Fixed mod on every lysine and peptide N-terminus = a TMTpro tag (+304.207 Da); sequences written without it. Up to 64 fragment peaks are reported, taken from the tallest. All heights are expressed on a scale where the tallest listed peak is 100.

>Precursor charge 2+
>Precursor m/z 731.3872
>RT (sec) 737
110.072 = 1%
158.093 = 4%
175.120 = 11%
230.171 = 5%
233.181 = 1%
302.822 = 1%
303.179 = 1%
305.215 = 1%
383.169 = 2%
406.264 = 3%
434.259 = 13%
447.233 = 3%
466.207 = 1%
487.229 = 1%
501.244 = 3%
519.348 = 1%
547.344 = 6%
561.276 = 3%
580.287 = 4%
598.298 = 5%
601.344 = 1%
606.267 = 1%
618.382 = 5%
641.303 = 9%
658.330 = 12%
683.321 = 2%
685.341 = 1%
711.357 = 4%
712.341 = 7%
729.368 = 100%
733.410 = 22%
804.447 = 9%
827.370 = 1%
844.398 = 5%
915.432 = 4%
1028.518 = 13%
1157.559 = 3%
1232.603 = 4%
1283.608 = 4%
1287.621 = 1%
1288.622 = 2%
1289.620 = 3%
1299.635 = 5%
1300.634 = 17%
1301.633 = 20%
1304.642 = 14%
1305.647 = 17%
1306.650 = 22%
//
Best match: ELADAPGGGGGTR
Assignment confidence: 99%
PTMs: only the fixed ones
Elemental formula: C54[13C]7H101N17[15N]2O22
Monoisotopic mass: 1460.7544 Da
Intensity explained: 63%
Bond coverage: 8 of 12
Order not fixed by the main ion series: G9-T12
Fragment assignments: 158.09 y1-NH3, 175.12 y1, 305.22 cleaved tag, 383.17 internal PGGGGG, 406.26 a1, 434.26 b1, 447.23 y5, 487.23 y6-NH3, 519.35 a2, 547.34 b2, 561.28 y7, 618.38 b3, 641.30 y8-NH3, 658.33 y8, 711.36 y9-H2O, 712.34 y9-NH3, 729.37 y9, 733.41 b4, 804.45 b5, 827.37 y10-NH3, 844.40 y10, 915.43 y11, 1028.52 y12

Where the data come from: Organism(s): Mus musculus. The sample: run type: fraction series; material: white adipose tissue; fraction: basic pH reverse phase fraction 12. The peptides result from digestion with trypsin. The fragmentation method was HCD, and the measurements were made on Q Exactive HF.